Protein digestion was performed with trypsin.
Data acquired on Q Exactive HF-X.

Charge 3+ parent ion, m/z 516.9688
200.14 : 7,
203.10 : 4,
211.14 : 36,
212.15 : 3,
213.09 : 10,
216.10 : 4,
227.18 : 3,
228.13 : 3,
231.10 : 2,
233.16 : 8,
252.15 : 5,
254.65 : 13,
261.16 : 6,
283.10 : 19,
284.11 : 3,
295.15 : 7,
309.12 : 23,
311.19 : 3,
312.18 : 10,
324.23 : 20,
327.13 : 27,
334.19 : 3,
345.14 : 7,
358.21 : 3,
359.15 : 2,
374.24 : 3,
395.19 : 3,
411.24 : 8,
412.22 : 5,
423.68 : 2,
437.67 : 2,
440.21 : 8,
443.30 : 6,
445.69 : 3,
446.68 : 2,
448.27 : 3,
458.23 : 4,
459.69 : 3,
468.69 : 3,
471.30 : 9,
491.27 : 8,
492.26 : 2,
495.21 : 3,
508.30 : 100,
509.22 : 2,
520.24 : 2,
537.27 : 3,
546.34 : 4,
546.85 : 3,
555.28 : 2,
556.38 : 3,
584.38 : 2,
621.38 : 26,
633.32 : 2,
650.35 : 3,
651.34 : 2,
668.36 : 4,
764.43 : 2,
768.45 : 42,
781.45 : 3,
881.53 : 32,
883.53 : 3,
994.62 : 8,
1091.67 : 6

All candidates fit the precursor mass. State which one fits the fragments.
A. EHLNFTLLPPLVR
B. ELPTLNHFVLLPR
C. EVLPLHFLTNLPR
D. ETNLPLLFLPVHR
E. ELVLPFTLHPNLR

Candidate D.

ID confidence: 0.99
What each peak is:
a2	203.10
b2-H2O	213.09
b2	231.10
y4++	254.65
int LF	261.16
y2-NH3	295.15
y5++	311.19
y2	312.18
int LPL	324.23
b3-H2O	327.13
b3	345.14
int FLP	358.21
y3	411.24
b4-H2O	440.21
b4	458.23
y4-NH3	491.27
y4	508.30
b5-H2O	537.27
y9++	546.34
b5	555.28
int PLLFL	584.38
y5	621.38
b6-H2O	650.35
b6-NH3	651.34
b6	668.36
b7-NH3	764.43
y6	768.45
b7	781.45
y7	881.53
y8	994.62
y9	1091.67